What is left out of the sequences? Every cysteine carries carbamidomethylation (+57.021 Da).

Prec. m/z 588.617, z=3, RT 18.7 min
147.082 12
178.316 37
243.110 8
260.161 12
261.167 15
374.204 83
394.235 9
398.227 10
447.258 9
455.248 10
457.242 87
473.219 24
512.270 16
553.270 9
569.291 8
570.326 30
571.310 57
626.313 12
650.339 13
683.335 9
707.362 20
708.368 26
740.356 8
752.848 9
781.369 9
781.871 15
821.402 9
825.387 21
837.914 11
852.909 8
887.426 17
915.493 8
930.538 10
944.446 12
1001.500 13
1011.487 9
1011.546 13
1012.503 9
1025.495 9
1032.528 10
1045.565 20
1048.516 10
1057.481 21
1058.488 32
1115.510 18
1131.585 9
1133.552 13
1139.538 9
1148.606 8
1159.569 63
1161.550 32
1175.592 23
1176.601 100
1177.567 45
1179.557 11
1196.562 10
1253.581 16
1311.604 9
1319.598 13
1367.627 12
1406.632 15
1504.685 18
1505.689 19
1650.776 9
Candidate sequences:
  SRHGGGGGGFGGGGFGSRSL - 99%
Modifications: none
Elemental formula: C73H110N28O24
Calculated mass: 1762.8248 Da
Source protein: Keratin, type II cytoskeletal 2 epidermal (KRT2, P35908)
Location: 44-63
Species: Homo sapiens
Neutral mass: 1762.829 Da
Residues the ladder does not order: S1-R2, F15-G16
Ions assigned: 260.161 [c(2)-H] | 261.167 [c(2)] | 398.227 [c(3)] | 447.258 [z(4)+H] | 455.248 [c(4)] | 512.270 [c(5)] | 569.291 [c(6)] | 626.313 [c(7)] | 650.339 [z(6)] | 683.335 [c(8)] | 707.362 [z(7)] | 708.368 [z(7)+H] | 740.356 [c(9)] | 752.848 [z(18)++] | 781.871 [c(18)++] | 821.402 [z(9)] | 825.387 [c(19)++] | 887.426 [c(10)] | 944.446 [c(11)] | 1025.495 [z(11)] | 1057.481 [c(13)-H] | 1058.488 [c(13)] | 1115.510 [c(14)] | 1139.538 [z(13)] | 1196.562 [z(14)] | 1253.581 [z(15)] | 1311.604 [z(16)+H] | 1319.598 [c(16)] | 1367.627 [z(17)] | 1406.632 [c(17)] | 1504.685 [z(18)] | 1505.689 [z(18)+H]

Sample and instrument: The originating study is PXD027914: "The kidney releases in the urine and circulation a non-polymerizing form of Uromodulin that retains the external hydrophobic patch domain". The biological source of the sample is Homo sapiens. Sample conditions: method: Orbitrap Fusion Lumos, chymotrypsin digest, EThcD. Proteolytic enzyme: chymotrypsin. Fragment ions were generated by EThcD.